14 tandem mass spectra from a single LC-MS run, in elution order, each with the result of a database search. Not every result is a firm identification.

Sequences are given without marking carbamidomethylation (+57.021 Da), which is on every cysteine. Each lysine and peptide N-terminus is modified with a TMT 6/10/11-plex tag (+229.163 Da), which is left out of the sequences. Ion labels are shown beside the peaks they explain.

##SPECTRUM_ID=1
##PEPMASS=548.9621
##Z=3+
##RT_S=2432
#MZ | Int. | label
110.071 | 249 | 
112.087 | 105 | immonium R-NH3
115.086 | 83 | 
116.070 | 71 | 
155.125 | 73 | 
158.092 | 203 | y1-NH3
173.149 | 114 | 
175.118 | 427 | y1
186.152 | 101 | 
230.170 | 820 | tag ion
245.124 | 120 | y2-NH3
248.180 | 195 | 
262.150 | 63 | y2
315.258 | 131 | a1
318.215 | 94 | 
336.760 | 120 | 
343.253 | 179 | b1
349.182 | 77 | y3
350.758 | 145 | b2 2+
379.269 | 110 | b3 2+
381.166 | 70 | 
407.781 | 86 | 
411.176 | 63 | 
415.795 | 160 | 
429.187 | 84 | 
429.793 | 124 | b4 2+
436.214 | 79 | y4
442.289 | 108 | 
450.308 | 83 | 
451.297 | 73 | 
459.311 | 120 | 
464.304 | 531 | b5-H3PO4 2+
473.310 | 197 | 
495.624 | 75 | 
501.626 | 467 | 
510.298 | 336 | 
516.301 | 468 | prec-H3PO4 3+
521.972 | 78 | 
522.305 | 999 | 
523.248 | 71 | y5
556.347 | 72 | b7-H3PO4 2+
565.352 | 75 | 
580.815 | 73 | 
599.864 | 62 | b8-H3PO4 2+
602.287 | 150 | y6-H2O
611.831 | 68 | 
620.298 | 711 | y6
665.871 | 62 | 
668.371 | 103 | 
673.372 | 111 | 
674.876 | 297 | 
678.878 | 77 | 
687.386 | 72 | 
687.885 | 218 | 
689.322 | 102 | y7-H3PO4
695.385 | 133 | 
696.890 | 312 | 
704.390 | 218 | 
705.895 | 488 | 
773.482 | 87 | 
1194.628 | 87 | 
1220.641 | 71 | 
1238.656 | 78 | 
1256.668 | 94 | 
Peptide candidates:
  LKGTS(+79.97)PSSSSR - secure, 99%
Formula: C60[13C]8H120N17[15N]2O25P
Mass error: -0.3 ppm
Cleavages seen: 10 of 10
Residues the ladder does not order: none

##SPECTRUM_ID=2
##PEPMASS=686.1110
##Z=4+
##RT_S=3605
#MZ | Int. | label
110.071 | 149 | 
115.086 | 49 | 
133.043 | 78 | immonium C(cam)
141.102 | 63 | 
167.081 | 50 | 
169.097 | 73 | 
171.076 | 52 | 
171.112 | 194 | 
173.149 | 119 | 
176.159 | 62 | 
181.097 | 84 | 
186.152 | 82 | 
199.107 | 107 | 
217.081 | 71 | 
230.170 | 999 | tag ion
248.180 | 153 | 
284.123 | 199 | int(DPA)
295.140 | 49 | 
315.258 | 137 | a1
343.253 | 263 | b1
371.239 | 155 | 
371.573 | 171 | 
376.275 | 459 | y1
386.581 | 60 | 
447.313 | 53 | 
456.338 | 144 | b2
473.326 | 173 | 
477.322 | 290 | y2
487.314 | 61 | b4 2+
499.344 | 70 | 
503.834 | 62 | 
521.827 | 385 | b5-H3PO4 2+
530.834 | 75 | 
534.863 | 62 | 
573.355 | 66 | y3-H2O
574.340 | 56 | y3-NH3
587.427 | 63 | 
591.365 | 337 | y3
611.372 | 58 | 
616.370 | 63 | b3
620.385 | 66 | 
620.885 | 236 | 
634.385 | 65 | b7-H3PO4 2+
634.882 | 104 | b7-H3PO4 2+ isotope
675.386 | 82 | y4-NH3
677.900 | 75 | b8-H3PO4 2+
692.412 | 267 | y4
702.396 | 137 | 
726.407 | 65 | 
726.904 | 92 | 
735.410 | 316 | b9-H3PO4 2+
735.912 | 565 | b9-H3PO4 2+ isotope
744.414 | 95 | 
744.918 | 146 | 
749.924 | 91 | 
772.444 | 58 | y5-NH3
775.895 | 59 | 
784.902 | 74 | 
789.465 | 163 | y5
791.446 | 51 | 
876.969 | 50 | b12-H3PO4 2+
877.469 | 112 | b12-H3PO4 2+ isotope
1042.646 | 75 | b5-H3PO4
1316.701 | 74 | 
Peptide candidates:
  ILCKS(+79.97)PQSDPADTPTNTK via the M+1 peak - secure, 98%
Formula: C106[13C]12H198N26[15N]3O40PS
Cleavages seen: 9 of 17
Residues the ladder does not order: S5-T13

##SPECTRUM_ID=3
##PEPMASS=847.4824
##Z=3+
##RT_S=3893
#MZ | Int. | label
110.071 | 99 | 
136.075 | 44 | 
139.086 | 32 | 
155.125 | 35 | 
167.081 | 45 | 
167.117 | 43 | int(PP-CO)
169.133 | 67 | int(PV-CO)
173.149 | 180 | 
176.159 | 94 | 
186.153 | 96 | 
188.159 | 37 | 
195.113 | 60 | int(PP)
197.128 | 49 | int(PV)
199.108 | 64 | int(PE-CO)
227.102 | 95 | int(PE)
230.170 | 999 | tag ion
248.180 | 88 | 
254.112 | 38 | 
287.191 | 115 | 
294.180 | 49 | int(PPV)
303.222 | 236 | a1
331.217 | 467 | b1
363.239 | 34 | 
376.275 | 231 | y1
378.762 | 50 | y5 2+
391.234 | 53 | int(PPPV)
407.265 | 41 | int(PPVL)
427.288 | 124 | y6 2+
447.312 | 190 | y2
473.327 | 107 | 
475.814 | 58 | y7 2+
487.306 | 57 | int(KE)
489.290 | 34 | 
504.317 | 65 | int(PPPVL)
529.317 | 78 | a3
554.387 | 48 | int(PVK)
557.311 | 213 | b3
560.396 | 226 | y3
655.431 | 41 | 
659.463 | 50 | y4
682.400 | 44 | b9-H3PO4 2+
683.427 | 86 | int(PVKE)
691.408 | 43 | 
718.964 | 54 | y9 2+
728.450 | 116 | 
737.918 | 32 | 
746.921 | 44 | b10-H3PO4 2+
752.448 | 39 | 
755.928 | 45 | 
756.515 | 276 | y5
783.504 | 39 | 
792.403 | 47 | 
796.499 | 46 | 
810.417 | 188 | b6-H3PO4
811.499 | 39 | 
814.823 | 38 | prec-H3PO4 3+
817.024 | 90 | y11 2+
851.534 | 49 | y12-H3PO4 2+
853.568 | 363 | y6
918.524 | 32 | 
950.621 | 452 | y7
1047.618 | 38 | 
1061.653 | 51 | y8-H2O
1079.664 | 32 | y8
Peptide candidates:
  TPEPSS(+79.97)PVKEPPPVLAK - probable, 95%
Formula: C105[13C]12H194N22[15N]3O34P
Mass error: -0.7 ppm
Cleavages seen: 12 of 16
Residues the ladder does not order: P2-E3, P4-S6, P7-V8

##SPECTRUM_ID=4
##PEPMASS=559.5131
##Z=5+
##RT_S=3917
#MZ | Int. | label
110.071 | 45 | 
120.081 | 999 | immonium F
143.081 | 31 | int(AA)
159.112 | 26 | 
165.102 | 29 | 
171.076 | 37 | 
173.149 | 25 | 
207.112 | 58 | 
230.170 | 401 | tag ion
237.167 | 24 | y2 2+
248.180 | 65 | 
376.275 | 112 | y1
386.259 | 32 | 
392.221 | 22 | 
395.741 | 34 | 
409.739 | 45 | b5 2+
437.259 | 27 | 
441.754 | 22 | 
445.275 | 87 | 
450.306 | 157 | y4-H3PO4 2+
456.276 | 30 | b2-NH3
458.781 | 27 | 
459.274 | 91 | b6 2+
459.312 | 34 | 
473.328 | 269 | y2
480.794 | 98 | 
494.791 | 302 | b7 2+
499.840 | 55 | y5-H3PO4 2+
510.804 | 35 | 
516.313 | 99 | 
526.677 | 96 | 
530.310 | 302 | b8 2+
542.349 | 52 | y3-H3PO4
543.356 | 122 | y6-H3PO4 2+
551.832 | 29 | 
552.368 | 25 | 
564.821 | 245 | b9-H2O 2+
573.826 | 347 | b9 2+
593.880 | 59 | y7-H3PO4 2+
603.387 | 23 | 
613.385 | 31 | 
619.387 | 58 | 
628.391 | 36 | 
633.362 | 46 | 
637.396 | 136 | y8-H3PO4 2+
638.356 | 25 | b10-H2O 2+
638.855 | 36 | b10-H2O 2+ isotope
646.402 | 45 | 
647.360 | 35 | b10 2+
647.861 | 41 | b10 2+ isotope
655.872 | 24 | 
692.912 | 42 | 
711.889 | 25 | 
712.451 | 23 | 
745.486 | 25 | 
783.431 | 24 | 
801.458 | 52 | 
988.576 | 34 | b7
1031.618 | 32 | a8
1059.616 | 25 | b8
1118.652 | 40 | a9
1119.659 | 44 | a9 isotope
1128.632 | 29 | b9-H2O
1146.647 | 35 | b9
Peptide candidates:
  SRPFTVAASFQSTSVKS(+79.97)PK via the M+1 peak - probable, 95%
Formula: C114[13C]12H206N28[15N]3O37P
Cleavages seen: 8 of 18
Residues the ladder does not order: S1-T5, Q11-S17

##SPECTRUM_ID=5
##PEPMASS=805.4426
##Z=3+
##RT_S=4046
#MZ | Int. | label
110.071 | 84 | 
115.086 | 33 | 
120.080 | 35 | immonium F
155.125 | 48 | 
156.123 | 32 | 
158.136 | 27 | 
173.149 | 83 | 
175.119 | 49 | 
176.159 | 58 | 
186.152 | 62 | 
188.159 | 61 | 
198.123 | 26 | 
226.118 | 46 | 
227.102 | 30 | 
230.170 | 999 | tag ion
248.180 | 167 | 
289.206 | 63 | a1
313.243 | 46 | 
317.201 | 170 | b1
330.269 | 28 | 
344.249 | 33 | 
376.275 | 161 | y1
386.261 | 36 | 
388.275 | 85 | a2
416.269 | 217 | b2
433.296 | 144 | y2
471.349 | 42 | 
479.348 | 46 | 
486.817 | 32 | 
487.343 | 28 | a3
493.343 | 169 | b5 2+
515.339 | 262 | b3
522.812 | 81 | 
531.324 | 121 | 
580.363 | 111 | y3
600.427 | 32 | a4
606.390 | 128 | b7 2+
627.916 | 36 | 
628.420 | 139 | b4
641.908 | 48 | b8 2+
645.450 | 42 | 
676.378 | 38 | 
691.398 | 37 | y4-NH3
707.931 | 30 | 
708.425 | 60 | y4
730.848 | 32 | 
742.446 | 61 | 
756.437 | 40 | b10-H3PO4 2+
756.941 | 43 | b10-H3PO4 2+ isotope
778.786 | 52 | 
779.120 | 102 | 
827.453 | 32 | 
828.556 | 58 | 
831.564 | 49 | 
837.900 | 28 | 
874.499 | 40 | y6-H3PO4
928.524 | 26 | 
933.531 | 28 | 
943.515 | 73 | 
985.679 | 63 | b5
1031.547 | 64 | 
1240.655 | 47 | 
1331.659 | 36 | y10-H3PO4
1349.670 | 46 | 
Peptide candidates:
  SVVIKPEACS(+79.97)PQFGK - secure, 99%
Formula: C97[13C]12H180N22[15N]3O31PS
Mass error: +0.4 ppm
Cleavages seen: 11 of 14
Cleavage: one end was not made by the enzyme
Residues the ladder does not order: P6-E7, C9-P11

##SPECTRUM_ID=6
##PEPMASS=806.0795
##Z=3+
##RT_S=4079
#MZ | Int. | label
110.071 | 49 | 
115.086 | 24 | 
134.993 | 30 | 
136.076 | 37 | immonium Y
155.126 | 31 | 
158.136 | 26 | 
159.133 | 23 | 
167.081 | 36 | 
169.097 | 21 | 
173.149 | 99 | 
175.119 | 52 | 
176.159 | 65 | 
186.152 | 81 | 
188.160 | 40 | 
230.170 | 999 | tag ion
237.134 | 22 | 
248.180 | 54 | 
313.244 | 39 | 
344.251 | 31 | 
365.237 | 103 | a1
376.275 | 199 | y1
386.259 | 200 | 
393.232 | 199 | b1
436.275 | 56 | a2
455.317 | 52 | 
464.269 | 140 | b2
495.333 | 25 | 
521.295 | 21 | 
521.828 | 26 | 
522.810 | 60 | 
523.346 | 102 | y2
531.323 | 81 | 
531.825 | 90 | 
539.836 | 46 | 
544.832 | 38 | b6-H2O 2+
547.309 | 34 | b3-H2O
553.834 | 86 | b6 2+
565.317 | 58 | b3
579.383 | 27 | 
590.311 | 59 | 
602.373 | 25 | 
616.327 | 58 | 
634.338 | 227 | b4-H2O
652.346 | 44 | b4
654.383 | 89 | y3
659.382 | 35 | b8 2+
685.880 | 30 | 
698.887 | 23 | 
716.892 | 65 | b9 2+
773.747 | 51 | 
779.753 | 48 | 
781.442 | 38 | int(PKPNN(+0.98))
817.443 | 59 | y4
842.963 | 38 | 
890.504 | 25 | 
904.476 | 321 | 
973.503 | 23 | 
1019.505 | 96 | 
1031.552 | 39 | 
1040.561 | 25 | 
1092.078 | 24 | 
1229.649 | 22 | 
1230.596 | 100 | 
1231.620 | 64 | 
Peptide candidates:
  YATSPKPNN(+0.98)S(+79.97)YMFK - favoured, 75%
  YATSPKPNNS(+79.97)YMFK via the M+1 peak - outside chance, 10%
  YATSPKPN(+0.98)NS(+79.97)YMFK - outside chance, 5%

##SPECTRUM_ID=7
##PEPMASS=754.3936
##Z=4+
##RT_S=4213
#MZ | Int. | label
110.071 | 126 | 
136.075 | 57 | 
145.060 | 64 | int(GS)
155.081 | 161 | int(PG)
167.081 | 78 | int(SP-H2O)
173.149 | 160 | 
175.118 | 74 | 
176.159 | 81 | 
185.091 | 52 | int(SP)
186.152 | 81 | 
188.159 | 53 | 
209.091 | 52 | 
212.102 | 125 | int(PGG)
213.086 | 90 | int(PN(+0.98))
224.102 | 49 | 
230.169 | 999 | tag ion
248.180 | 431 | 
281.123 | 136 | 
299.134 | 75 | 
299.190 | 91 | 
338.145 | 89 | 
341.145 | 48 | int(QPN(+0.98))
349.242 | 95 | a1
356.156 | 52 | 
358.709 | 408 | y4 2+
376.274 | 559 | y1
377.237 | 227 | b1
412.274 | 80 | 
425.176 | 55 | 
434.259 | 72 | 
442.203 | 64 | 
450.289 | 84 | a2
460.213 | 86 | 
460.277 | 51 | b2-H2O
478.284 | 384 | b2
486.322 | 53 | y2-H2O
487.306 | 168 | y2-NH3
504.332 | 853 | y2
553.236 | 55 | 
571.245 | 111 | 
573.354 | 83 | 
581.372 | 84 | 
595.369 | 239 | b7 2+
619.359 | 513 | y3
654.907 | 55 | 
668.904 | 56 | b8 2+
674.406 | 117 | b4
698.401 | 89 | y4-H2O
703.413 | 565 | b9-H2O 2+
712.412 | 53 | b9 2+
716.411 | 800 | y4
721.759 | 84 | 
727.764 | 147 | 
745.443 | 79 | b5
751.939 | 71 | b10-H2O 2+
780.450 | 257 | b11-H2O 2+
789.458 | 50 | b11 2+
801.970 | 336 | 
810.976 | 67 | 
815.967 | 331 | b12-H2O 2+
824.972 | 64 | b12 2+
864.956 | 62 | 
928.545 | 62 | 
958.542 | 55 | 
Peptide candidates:
  FTPVASKFSPGAPGGS(+79.97)GSQPN(+0.98)QK - probable, 90%
Formula: C123[13C]12H212N30[15N]3O42P
Mass error: -2.2 ppm
Cleavages seen: 13 of 22
Residues the ladder does not order: P3-V4, S6-K7, P10-G11, P13-Q19

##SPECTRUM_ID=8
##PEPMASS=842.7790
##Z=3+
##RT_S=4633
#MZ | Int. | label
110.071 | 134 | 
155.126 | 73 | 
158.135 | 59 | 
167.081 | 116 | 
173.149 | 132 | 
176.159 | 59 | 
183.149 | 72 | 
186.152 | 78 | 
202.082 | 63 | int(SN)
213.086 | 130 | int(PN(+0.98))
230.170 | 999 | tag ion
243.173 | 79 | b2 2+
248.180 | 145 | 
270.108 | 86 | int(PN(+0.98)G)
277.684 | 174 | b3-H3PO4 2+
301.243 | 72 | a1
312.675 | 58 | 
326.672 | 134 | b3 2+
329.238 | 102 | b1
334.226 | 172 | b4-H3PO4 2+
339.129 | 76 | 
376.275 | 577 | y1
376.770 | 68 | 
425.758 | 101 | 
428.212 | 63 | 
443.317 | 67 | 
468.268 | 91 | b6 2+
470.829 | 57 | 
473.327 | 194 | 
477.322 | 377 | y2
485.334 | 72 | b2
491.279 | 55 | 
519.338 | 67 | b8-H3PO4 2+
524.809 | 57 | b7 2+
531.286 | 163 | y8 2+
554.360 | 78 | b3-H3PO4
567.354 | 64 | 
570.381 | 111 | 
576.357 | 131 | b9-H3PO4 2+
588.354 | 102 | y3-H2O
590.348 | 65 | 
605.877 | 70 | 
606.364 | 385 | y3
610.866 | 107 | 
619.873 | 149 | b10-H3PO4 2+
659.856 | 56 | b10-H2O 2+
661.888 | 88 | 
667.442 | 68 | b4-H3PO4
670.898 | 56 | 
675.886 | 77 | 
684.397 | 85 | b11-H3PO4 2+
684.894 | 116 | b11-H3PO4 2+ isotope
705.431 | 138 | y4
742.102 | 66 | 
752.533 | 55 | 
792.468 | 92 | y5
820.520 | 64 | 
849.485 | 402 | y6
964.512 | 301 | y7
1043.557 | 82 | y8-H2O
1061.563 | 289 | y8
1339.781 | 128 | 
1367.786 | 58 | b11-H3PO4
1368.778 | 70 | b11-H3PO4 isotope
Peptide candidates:
  VRS(+79.97)LLGLSNSEPN(+0.98)GSVETK - probable, 90%
Formula: C99[13C]8H183N26[15N]2O39P
Mass error: +0.3 ppm
Cleavages seen: 13 of 18
Residues the ladder does not order: L4-G6, S8-E11

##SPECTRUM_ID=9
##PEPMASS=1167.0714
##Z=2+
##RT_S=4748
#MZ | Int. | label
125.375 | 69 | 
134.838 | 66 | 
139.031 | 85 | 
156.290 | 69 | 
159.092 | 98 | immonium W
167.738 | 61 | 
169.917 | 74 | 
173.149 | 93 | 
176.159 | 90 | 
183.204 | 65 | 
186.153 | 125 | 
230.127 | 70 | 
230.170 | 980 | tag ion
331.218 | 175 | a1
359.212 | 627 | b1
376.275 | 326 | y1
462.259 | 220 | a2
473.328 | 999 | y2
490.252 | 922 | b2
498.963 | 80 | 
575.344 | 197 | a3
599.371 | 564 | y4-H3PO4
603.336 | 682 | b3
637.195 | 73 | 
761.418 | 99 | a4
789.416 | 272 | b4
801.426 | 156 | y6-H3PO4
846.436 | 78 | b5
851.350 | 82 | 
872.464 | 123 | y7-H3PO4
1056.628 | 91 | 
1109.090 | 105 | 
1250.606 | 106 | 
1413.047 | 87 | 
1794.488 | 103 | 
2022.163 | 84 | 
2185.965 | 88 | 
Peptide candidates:
  EMLWGSSTQLASDGS(+79.97)PK via the M+1 peak - probable, 90%
Formula: C92[13C]8H161N22[15N]2O35PS
Cleavages seen: 7 of 16
Residues the ladder does not order: S6-S15

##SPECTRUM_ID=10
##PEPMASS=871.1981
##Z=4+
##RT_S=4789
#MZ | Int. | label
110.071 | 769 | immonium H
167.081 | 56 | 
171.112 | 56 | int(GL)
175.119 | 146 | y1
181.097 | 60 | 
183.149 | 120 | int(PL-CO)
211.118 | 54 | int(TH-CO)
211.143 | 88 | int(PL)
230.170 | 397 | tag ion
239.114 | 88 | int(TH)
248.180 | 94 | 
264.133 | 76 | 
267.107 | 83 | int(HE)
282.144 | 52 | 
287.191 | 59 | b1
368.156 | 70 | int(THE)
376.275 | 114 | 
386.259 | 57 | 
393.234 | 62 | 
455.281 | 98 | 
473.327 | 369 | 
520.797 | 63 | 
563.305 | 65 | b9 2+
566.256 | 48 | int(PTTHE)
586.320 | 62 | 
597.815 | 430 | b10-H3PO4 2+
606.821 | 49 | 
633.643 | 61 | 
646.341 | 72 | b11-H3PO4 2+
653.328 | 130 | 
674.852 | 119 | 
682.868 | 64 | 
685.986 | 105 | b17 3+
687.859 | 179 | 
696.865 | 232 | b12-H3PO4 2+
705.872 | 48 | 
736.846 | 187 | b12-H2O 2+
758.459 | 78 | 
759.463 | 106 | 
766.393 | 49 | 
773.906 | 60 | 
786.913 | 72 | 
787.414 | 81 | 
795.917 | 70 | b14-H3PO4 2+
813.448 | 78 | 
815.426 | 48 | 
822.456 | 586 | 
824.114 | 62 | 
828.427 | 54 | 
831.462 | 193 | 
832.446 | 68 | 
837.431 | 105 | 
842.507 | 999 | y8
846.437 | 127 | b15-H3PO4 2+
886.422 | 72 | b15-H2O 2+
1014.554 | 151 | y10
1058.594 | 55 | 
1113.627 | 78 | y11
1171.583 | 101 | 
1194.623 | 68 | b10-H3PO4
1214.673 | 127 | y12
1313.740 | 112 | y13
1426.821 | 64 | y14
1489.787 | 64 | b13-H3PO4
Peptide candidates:
  GCRPLPSAGS(+79.97)PTPTTHEIVTVGDPLLSSGLR - probable, 90%
Formula: C144[13C]4H247N41[15N]O50PS
Mass error: -0.2 ppm
Cleavages seen: 9 of 30
Cleavage: one end was not made by the enzyme
Residues the ladder does not order: C2-G9, S10-E17, G22-D23, P24-L30

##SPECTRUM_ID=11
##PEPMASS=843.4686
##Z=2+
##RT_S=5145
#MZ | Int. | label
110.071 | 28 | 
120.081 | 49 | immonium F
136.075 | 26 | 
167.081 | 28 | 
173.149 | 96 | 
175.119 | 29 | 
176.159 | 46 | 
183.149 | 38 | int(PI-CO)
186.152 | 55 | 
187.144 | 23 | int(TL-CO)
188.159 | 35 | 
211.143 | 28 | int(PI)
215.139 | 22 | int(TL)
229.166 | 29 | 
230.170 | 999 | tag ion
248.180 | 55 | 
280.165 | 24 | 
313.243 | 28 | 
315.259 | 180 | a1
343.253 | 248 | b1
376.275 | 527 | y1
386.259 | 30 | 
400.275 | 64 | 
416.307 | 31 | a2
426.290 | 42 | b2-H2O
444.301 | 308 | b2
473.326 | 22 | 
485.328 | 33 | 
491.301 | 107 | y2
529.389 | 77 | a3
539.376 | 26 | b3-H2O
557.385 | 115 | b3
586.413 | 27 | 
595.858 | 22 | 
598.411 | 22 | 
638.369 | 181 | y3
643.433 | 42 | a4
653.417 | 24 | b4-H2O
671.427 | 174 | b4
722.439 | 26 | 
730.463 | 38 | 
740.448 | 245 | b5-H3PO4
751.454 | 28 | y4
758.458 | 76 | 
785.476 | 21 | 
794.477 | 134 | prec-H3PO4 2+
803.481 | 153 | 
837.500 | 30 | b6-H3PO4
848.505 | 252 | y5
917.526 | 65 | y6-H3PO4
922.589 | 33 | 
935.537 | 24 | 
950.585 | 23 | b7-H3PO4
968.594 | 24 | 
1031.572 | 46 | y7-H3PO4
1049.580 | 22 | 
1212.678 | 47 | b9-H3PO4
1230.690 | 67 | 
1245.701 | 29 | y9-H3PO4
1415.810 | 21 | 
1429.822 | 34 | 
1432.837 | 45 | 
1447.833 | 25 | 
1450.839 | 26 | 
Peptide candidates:
  LTLNS(+79.97)PIFDK - secure, 99%
Formula: C69[13C]8H127N14[15N]2O23P
Mass error: +1.2 ppm
Cleavages seen: 9 of 9
Residues the ladder does not order: none

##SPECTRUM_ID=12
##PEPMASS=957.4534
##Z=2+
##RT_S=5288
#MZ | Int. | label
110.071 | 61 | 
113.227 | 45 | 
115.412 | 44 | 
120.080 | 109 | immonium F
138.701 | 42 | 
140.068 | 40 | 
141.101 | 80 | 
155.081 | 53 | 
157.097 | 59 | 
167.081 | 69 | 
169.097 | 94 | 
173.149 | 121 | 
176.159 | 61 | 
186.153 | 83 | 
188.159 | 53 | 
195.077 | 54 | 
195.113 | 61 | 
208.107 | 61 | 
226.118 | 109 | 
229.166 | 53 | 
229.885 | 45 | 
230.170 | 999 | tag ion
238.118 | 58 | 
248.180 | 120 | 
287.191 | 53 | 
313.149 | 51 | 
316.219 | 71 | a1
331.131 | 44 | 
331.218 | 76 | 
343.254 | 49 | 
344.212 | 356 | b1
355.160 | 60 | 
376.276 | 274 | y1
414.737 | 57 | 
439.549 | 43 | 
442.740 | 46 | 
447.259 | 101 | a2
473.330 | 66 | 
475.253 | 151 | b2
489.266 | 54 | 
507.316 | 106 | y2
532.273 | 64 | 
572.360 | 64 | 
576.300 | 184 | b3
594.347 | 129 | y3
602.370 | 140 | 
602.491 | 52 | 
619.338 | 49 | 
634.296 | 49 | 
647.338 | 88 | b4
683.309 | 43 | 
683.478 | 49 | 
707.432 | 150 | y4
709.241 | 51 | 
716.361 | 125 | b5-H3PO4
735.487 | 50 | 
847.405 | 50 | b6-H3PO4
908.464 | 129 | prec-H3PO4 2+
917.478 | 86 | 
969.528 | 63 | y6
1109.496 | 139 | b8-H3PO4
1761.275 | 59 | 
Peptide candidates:
  NMTAS(+79.97)MFDLSMK - secure, 99%
Formula: C73[13C]8H135N16[15N]2O26PS3
Mass error: +1.0 ppm
Cleavages seen: 9 of 11
Cleavage: one end was not made by the enzyme
Residues the ladder does not order: S5-M6, F7-D8

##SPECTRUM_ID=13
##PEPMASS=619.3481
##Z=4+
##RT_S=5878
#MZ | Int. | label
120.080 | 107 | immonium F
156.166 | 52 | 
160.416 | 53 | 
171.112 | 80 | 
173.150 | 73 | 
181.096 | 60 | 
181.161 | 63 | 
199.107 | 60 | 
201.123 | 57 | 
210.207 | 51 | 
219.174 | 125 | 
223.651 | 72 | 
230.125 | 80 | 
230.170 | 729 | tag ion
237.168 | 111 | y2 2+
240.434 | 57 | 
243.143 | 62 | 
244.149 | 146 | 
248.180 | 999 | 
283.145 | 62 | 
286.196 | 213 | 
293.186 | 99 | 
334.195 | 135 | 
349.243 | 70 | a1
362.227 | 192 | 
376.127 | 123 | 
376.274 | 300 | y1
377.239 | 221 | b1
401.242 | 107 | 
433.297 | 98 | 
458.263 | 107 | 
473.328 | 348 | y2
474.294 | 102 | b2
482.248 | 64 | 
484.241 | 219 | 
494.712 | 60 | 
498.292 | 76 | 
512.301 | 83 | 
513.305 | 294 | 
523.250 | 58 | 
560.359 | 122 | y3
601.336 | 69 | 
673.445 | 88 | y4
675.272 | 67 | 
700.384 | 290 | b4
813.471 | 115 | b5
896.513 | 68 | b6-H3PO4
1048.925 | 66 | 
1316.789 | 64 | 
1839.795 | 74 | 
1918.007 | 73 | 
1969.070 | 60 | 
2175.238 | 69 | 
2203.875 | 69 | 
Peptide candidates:
  FPPEIT(+79.97)VTPPTPTLLSPK via the M+1 peak - uncertain, 55%
  FPPEITVT(+79.97)PPTPTLLSPK via the M+1 peak - outside chance, 25%
  FPPEITVTPPT(+79.97)PTLLSPK via the M+1 peak - outside chance, 15%

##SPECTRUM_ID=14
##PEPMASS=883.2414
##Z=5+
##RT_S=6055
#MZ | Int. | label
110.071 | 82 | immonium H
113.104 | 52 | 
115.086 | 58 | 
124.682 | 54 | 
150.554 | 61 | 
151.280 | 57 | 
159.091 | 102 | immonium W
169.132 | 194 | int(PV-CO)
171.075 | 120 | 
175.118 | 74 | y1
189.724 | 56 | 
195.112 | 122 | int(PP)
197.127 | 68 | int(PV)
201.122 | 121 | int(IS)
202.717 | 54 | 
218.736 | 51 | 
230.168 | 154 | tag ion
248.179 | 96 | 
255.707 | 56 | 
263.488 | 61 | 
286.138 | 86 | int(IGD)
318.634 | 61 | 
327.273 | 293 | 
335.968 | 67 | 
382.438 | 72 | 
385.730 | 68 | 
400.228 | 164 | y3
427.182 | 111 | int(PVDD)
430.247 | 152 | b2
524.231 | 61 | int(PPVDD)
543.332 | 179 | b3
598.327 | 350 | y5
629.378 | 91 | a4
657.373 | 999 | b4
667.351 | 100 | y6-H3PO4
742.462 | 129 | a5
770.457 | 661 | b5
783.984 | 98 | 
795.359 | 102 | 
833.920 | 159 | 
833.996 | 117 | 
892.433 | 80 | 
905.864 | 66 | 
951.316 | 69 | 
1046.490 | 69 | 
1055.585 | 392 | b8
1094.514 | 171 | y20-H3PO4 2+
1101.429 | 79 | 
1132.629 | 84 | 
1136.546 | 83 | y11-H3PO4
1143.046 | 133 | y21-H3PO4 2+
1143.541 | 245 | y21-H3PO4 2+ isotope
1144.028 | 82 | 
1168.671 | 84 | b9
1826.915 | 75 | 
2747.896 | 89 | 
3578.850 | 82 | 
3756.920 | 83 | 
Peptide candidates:
  EALNIIGDISTSTVSTPVPPPVDDTWLQSASSHS(+79.97)PTPQR via the M+2 peak - favoured, 80%
  something else - outside chance, 20%

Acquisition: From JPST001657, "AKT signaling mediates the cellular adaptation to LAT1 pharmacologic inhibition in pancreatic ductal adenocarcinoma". The sample was obtained from Homo sapiens. The study asks how pancreatic cancer cells adapt to pharmacologic inhibition of the amino acid transporter LAT1. MIA PaCa-2 cells were treated with the LAT1 inhibitor JPH203, and a second experiment combined it with the AKT inhibitor MK-2206. Each experiment is one TMT-multiplexed set: the phosphoproteomics set was enriched by IMAC and run as several fractions, and the combination set was run as two runs. Proteolysis: trypsin. What were the spectra measured on? Q Exactive.